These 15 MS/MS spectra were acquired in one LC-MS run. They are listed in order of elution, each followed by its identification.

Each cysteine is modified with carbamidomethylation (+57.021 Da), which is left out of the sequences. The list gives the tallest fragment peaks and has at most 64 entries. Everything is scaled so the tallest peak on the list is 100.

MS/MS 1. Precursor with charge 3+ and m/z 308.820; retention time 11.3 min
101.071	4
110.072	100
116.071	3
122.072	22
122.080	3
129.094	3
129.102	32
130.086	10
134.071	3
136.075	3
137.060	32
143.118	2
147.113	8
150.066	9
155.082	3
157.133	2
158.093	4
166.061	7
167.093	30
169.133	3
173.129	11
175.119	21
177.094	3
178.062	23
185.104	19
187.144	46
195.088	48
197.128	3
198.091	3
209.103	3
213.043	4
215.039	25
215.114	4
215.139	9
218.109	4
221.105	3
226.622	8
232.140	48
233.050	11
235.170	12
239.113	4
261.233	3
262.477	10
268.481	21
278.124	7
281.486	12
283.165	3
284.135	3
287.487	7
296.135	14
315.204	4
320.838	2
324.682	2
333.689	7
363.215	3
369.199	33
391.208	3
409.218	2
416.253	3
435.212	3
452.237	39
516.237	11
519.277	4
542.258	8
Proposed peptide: GHTIM[+15.9949]HGR
Probability correct: 0.99
Mods: oxidation on M5 | Calculated monoisotopic mass: 923.4396 Da | Intensity explained: 57% | Bonds covered: 6 of 7 | Source protein: Beta-ketoacyl-[acyl-carrier-protein] synthase III (fabH, A0AAP3YFR0) | Protein's organism: Bacillus amyloliquefaciens | Measured neutral mass: 923.438 Da
Matched peaks: 110.072 [imm(H)], 158.093 [y1-NH3], 167.093 [a2], 175.119 [y1], 185.104 [y3²⁺], 187.144 [internal-TI-CO], 195.088 [b2], 197.128 [internal-TI-H2O], 215.114 [y2-NH3], 215.139 [internal-TI], 221.105 [internal-HT-H2O], 232.140 [y2], 239.113 [internal-HT], 278.124 [b3-H2O], 287.487 [prec-CH4SO³⁺], 296.135 [b3], 369.199 [y3], 391.208 [b4-H2O], 409.218 [b4], 452.237 [y4-CH4SO], 516.237 [y4]

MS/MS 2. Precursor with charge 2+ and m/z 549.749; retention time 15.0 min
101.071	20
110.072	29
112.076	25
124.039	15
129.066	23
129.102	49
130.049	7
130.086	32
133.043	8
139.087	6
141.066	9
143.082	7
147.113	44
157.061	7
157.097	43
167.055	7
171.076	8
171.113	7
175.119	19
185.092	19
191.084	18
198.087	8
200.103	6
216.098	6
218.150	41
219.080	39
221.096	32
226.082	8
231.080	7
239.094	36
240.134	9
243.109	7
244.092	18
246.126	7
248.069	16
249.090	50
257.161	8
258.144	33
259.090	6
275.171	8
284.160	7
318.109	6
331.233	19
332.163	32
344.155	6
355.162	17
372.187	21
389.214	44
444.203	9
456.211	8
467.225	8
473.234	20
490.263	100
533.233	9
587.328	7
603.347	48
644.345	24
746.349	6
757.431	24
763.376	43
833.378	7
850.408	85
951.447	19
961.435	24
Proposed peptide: M[+15.9949]TSCITNQK
Probability correct: 0.99
Mods: oxidation on M1 | Calculated monoisotopic mass: 1097.4845 Da | Intensity explained: 57% | Bonds covered: 8 of 8 | Measured neutral mass: 1097.483 Da
Matched peaks: 101.071 [imm(Q)], 129.102 [y1-H2O], 130.086 [y1-NH3], 133.043 [imm(C(cam))], 147.113 [y1], 185.092 [b2-CH4SO], 198.087 [internal-TN-H2O], 216.098 [internal-TN], 221.096 [a2], 231.080 [b2-H2O], 243.109 [internal-NQ], 248.069 [internal-SC], 249.090 [b2], 257.161 [y2-H2O], 258.144 [y2-NH3], 275.171 [y2], 318.109 [b3-H2O], 344.155 [internal-TNQ], 372.187 [y3-NH3], 389.214 [y3], 467.225 [y8-H2O²⁺], 473.234 [y4-NH3], 490.263 [y4], 603.347 [y5], 746.349 [y6-NH3], 763.376 [y6], 833.378 [y7-NH3], 850.408 [y7], 951.447 [y8]

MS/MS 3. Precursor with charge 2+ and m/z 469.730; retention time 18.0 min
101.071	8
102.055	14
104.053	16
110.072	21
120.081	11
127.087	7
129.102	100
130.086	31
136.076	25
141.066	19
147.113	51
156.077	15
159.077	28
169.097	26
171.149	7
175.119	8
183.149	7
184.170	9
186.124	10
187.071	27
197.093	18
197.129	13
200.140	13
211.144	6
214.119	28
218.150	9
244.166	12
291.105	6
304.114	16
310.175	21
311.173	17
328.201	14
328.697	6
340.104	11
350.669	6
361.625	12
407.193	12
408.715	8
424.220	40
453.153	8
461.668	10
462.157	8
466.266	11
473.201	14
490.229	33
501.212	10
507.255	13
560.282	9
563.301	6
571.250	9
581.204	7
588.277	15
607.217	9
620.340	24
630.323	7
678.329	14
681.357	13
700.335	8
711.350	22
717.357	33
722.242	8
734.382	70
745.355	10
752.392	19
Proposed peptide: GEASQTFAK
Probability correct: 0.95
Mods: none | Calculated monoisotopic mass: 937.4505 Da | Intensity explained: 38% | Bonds covered: 5 of 8 | Measured neutral mass: 937.445 Da
Matched peaks: 101.071 [imm(Q)], 102.055 [imm(E)], 120.081 [imm(F)], 129.102 [y1-H2O], 130.086 [y1-NH3], 147.113 [y1], 159.077 [a2], 187.071 [b2], 200.140 [y2-H2O], 218.150 [y2], 466.266 [y4], 473.201 [b5], 681.357 [y6], 734.382 [y7-H2O], 752.392 [y7]

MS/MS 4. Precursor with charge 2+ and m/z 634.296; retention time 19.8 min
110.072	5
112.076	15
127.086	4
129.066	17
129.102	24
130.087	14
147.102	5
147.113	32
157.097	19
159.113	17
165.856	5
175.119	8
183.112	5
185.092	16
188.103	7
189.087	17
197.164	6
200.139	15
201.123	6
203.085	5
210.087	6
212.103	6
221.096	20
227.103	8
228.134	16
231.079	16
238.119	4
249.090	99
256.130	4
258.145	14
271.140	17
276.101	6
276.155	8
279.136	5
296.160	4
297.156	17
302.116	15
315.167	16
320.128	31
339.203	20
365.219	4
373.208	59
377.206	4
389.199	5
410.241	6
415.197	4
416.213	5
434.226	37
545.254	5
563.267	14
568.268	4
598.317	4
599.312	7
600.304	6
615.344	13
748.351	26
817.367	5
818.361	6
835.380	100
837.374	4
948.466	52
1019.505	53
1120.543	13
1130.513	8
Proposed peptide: M[+15.9949]TALSNAEGTEK
Probability correct: 0.99
Mods: oxidation on M1 | Calculated monoisotopic mass: 1266.5762 Da | Intensity explained: 71% | Bonds covered: 10 of 11 | Measured neutral mass: 1266.577 Da
Matched peaks: 129.102 [y1-H2O], 130.087 [y1-NH3], 147.113 [y1], 183.112 [internal-LS-H2O], 185.092 [b2-CH4SO], 201.123 [internal-LS], 221.096 [a2], 231.079 [b2-H2O], 249.090 [b2], 256.130 [b3-CH4SO], 258.145 [y2-H2O], 276.155 [y2], 297.156 [internal-LSN-H2O], 302.116 [b3-H2O], 315.167 [internal-LSN], 320.128 [b3], 373.208 [internal-TALS], 377.206 [y3], 415.197 [b4-H2O], 416.213 [y4-H2O], 434.226 [y4], 545.254 [y5-H2O], 563.267 [y5], 748.351 [y7], 817.367 [y8-H2O], 818.361 [y8-NH3], 835.380 [y8], 948.466 [y9], 1019.505 [y10], 1120.543 [y11]

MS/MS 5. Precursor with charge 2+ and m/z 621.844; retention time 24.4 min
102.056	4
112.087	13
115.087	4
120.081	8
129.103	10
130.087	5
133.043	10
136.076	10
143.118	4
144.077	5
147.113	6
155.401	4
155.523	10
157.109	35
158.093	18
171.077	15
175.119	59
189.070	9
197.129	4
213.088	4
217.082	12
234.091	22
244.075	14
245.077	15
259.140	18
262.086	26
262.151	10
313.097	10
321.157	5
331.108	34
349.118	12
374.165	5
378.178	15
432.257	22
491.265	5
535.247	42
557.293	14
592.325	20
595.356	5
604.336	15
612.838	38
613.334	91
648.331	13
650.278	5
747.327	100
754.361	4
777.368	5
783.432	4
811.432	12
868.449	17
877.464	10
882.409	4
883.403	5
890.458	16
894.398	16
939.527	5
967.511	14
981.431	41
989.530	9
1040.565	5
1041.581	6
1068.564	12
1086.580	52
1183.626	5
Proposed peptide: RPVIESEGVTR
Probability correct: 0.99
Mods: none | Calculated monoisotopic mass: 1241.6728 Da | Intensity explained: 42% | Bonds covered: 8 of 10 | Measured neutral mass: 1241.673 Da
Matched peaks: 102.056 [imm(E)], 112.087 [imm(R-NH3)], 157.109 [y1-H2O], 158.093 [y1-NH3], 175.119 [y1], 259.140 [y2-NH3], 432.257 [y4], 595.356 [b5], 612.838 [prec-H2O²⁺], 613.334 [prec-NH3²⁺], 648.331 [y6], 777.368 [y7], 783.432 [a7], 811.432 [b7], 868.449 [b8], 890.458 [y8], 989.530 [y9], 1068.564 [b10], 1086.580 [y10]

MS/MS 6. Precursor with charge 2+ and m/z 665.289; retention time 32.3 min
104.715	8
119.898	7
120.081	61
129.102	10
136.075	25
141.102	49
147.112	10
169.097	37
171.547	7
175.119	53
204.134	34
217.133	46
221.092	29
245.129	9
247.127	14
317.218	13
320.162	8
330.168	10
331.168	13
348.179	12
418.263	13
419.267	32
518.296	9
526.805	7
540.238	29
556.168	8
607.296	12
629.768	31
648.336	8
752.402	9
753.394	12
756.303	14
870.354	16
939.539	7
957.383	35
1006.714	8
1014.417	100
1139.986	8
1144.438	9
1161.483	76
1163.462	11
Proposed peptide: APFGSNTDYSDR
Probability correct: 0.99
Mods: none | Calculated monoisotopic mass: 1328.5633 Da | Intensity explained: 65% | Bonds covered: 8 of 11 | Source protein: Polysaccharide deacetylase family protein (PV946_09080, A0AAP3YDW5) | Protein's organism: Bacillus amyloliquefaciens | Measured neutral mass: 1328.563 Da
Matched peaks: 120.081 [imm(F)], 136.075 [imm(Y)], 141.102 [a2], 169.097 [b2], 175.119 [y1], 217.133 [internal-PF-CO], 245.129 [internal-PF], 540.238 [y4], 629.768 [y11²⁺], 756.303 [y6], 870.354 [y7], 957.383 [y8], 1014.417 [y9], 1144.438 [y10-NH3], 1161.483 [y10]

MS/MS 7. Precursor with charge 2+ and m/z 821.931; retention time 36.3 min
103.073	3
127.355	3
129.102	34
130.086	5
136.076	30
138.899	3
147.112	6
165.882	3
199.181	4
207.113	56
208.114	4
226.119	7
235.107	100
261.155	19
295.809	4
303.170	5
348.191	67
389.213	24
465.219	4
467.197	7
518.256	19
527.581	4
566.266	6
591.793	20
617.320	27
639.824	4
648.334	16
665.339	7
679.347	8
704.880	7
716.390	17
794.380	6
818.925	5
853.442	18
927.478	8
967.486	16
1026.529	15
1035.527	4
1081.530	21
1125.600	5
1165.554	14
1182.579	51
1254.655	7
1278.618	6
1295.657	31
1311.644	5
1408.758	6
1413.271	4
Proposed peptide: AYIITNNHVVEGANK
Probability correct: 0.99
Mods: none | Calculated monoisotopic mass: 1641.8475 Da | Intensity explained: 89% | Bonds covered: 13 of 14 | Measured neutral mass: 1641.847 Da
Matched peaks: 129.102 [y1-H2O], 130.086 [y1-NH3], 136.076 [imm(Y)], 147.112 [y1], 207.113 [a2], 235.107 [b2], 261.155 [y2], 348.191 [b3], 389.213 [y4], 465.219 [internal-NNHV], 467.197 [internal-TNNH], 518.256 [y5], 591.793 [y11²⁺], 617.320 [y6], 639.824 [y12-NH3²⁺], 648.334 [y12²⁺], 704.880 [y13²⁺], 716.390 [y7], 853.442 [y8], 927.478 [b8], 967.486 [y9], 1026.529 [b9], 1081.530 [y10], 1125.600 [b10], 1165.554 [y11-NH3], 1182.579 [y11], 1254.655 [b11], 1278.618 [y12-NH3], 1295.657 [y12], 1311.644 [b12], 1408.758 [y13]

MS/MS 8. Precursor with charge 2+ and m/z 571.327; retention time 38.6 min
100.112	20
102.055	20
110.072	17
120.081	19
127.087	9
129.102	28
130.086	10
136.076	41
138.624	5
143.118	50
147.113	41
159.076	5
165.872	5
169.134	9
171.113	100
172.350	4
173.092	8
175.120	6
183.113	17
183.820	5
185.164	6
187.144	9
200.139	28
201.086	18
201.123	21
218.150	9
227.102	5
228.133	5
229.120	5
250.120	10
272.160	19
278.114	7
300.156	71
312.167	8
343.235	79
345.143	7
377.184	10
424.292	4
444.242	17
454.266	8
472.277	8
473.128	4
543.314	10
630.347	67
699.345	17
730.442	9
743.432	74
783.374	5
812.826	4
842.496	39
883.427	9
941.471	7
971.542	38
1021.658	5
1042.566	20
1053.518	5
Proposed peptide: VAEVLSAEPVK
Probability correct: 0.99
Mods: none | Calculated monoisotopic mass: 1140.6390 Da | Intensity explained: 68% | Bonds covered: 8 of 10 | Measured neutral mass: 1140.639 Da
Matched peaks: 102.055 [imm(E)], 129.102 [y1-H2O], 130.086 [y1-NH3], 143.118 [a2], 147.113 [y1], 159.076 [internal-SA], 171.113 [b2], 173.092 [internal-AE-CO], 183.113 [internal-LS-H2O], 201.086 [internal-AE], 201.123 [internal-LS], 227.102 [internal-EP], 229.120 [internal-EV], 272.160 [y5²⁺], 300.156 [b3], 343.235 [y3], 454.266 [y4-H2O], 472.277 [y4], 543.314 [y5], 630.347 [y6], 743.432 [y7], 842.496 [y8], 971.542 [y9]

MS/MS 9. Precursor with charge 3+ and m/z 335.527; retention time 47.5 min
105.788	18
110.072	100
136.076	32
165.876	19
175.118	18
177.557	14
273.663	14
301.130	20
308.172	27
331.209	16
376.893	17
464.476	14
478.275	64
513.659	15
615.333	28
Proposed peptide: LLYHFGVR
Probability correct: 0.99
Mods: none | Calculated monoisotopic mass: 1003.5603 Da | Intensity explained: 73% | Bonds covered: 4 of 7 | Measured neutral mass: 1003.559 Da
Matched peaks: 110.072 [imm(H)], 136.076 [imm(Y)], 175.118 [y1], 301.130 [internal-YH], 308.172 [y5²⁺], 331.209 [y3], 478.275 [y4], 615.333 [y5]

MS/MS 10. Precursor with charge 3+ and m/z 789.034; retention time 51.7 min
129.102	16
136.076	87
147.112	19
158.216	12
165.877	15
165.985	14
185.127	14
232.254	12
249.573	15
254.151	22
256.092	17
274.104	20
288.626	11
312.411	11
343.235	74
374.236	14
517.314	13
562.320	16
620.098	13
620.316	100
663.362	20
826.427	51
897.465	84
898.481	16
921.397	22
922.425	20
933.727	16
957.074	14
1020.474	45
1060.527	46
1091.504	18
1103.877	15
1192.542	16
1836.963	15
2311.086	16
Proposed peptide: DGTVYAGNQDGNLYAYTSTGAVK
Probability correct: 0.90
Mods: none | Calculated monoisotopic mass: 2364.0870 Da | Intensity explained: 42% | Bonds covered: 8 of 22 | Measured neutral mass: 2364.080 Da
Matched peaks: 129.102 [y1-H2O], 136.076 [imm(Y)], 147.112 [y1], 256.092 [b3-H2O], 274.104 [b3], 374.236 [y4], 562.320 [y6], 663.362 [y7], 826.427 [y8], 897.465 [y9], 1060.527 [y10]

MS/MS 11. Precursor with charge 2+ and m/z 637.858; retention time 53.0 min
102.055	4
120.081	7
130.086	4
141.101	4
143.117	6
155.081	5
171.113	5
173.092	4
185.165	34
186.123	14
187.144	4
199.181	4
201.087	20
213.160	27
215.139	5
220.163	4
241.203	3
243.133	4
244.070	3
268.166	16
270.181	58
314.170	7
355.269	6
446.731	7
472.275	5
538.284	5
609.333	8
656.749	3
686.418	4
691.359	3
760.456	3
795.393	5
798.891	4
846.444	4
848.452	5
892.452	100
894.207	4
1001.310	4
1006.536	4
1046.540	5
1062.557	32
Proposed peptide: VIGLPGESIAYR
Probability correct: 0.90
Mods: none | Calculated monoisotopic mass: 1273.7030 Da | Intensity explained: 68% | Bonds covered: 5 of 11 | Source protein: Signal peptidase I (lepB, A0AAP4DIF7) | Protein's organism: Bacillus amyloliquefaciens | Measured neutral mass: 1273.701 Da
Matched peaks: 102.055 [imm(E)], 143.117 [internal-IG-CO], 155.081 [internal-PG], 171.113 [internal-IG], 185.165 [a2], 213.160 [b2], 268.166 [internal-GLP], 270.181 [b3], 446.731 [y8²⁺], 609.333 [y5], 795.393 [y7], 892.452 [y8], 1062.557 [y10]

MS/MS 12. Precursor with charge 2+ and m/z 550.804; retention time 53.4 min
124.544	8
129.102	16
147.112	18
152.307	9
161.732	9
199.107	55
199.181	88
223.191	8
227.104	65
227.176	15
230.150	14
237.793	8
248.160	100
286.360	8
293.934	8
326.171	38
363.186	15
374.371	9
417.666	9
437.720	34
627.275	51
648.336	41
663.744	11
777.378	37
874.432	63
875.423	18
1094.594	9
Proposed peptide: LLPEVWDTK
Probability correct: 0.99
Mods: none | Calculated monoisotopic mass: 1099.5914 Da | Intensity explained: 85% | Bonds covered: 6 of 8 | Measured neutral mass: 1099.593 Da
Matched peaks: 129.102 [y1-H2O], 147.112 [y1], 199.107 [internal-PE-CO], 199.181 [a2], 227.104 [internal-PE], 227.176 [b2], 230.150 [y2-H2O], 248.160 [y2], 326.171 [internal-PEV], 363.186 [y3], 437.720 [y7²⁺], 627.275 [internal-PEVWD], 648.336 [y5], 777.378 [y6], 874.432 [y7]

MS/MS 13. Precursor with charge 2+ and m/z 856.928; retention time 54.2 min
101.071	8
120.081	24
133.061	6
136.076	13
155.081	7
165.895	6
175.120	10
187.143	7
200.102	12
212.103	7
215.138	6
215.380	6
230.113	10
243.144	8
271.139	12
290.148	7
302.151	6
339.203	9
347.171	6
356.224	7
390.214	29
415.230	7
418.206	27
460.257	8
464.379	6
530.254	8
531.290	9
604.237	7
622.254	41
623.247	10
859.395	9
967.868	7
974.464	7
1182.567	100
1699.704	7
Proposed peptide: AGAAFLPIDPETPEER
Probability correct: 0.90
Mods: none | Calculated monoisotopic mass: 1711.8417 Da | Intensity explained: 57% | Bonds covered: 6 of 15 | Measured neutral mass: 1711.841 Da
Matched peaks: 101.071 [a2], 120.081 [imm(F)], 175.120 [y1], 200.102 [b3], 243.144 [a4], 271.139 [b4], 290.148 [internal-AAF], 347.171 [internal-GAAF], 390.214 [a5], 418.206 [b5], 530.254 [y4], 531.290 [b6], 1182.567 [y10]

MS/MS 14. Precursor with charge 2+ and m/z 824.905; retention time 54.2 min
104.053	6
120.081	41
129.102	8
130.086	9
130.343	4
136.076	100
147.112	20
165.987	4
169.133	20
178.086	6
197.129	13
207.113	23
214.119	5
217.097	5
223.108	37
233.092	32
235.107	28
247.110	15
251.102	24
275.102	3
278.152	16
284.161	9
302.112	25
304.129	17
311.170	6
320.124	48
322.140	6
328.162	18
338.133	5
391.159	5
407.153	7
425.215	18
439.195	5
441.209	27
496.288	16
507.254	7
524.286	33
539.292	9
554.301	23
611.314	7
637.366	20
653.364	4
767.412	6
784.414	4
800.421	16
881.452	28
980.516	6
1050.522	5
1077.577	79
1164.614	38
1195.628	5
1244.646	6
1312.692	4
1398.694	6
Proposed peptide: YSSFSPVNNVIYMK
Probability correct: 0.99
Mods: none | Calculated monoisotopic mass: 1647.7967 Da | Intensity explained: 81% | Bonds covered: 12 of 13 | Measured neutral mass: 1647.795 Da
Matched peaks: 104.053 [imm(M)], 120.081 [imm(F)], 129.102 [y1-H2O], 130.086 [y1-NH3], 136.076 [imm(Y)], 147.112 [y1], 169.133 [internal-PV-CO], 197.129 [internal-PV], 207.113 [internal-SF-CO], 214.119 [internal-VN], 217.097 [internal-SF-H2O], 223.108 [a2], 233.092 [b2-H2O], 235.107 [internal-SF], 251.102 [b2], 278.152 [y2], 284.161 [internal-SPV], 304.129 [internal-SSF-H2O], 311.170 [internal-PVN], 320.124 [b3-H2O], 322.140 [internal-SSF], 328.162 [internal-VNN], 338.133 [b3], 425.215 [internal-PVNN], 441.209 [y3], 539.292 [y9²⁺], 554.301 [y4], 637.366 [internal-PVNNVI], 653.364 [y5], 767.412 [y6], 881.452 [y7], 980.516 [y8], 1077.577 [y9], 1164.614 [y10], 1398.694 [y12]

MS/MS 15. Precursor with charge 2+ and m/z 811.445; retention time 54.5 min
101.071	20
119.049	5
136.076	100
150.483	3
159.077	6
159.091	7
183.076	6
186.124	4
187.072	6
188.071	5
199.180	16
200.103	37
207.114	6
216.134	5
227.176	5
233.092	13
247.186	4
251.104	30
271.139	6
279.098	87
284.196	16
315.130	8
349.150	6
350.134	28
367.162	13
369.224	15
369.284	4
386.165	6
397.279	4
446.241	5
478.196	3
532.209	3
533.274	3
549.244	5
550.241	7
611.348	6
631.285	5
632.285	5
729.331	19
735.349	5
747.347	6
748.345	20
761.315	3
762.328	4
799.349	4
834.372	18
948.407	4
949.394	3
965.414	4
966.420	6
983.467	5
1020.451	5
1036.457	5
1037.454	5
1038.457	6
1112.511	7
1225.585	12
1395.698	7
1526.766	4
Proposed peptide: IIGLLEQEDIEPPR
Probability correct: 0.90
Mods: none | Calculated monoisotopic mass: 1620.8723 Da | Intensity explained: 17% | Bonds covered: 7 of 13 | Source protein: Septum site-determining protein MinD (minD, A0A1Y0XB38) | Protein's organism: Bacillus amyloliquefaciens | Measured neutral mass: 1620.875 Da
Matched peaks: 101.071 [imm(Q)], 199.180 [a2], 227.176 [b2], 284.196 [b3], 369.224 [y3], 369.284 [a4], 397.279 [b4], 611.348 [y5], 983.467 [y8], 1112.511 [y9], 1225.585 [y10], 1395.698 [y12]

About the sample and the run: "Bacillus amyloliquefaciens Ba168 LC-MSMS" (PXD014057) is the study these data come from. The biological source of the sample is Bacillus amyloliquefaciens. Shotgun proteomic profiling of the secreted proteins of the biocontrol strain Bacillus amyloliquefaciens Ba168 to identify antimicrobial proteins active against apple blue mold (Penicillium expansum). A single culture supernatant protein sample was analysed; no comparative groups. Culture supernatant proteins precipitated with ammonium sulfate, FASP digestion with trypsin, C18 desalting; nanoLC-MS/MS on C18 (60 min gradient) with Q Exactive, positive mode, data-dependent top10 HCD. Recorded for this sample: strain: Ba168 (CGMCC 6462); material: culture supernatant proteins; medium: inorganic nitrogen medium (glucose, ammonium sulfate); time: 72 h; extract: ammonium sulfate precipitate, tryptic digest. Protease used: trypsin. Spectra from Q Exactive.